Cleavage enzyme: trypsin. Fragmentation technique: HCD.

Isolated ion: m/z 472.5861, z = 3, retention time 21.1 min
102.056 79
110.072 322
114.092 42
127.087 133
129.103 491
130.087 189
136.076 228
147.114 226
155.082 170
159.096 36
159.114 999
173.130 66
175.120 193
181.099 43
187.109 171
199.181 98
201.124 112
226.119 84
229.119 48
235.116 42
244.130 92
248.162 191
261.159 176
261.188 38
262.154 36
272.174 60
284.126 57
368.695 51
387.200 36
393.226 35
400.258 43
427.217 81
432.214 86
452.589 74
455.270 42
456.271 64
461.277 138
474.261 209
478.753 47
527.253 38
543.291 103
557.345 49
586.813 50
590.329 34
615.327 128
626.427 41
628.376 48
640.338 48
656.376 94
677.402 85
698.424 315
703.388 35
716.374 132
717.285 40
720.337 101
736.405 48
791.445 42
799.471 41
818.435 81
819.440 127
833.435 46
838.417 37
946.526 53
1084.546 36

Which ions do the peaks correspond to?
159.114 → a2
129.103 → y1-H2O
147.114 → y1
130.087 → y1-NH3
261.159 → y2
187.109 → b2
461.277 → y4
615.327 → y11++
244.130 → b3
226.119 → b3-H2O
818.435 → y7
102.056 → imm(E)
284.126 → int(GPE)
946.526 → y8
586.813 → y10++
703.388 → y6
590.329 → y5

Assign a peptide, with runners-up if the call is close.
SVGPEKDIESINK (99%)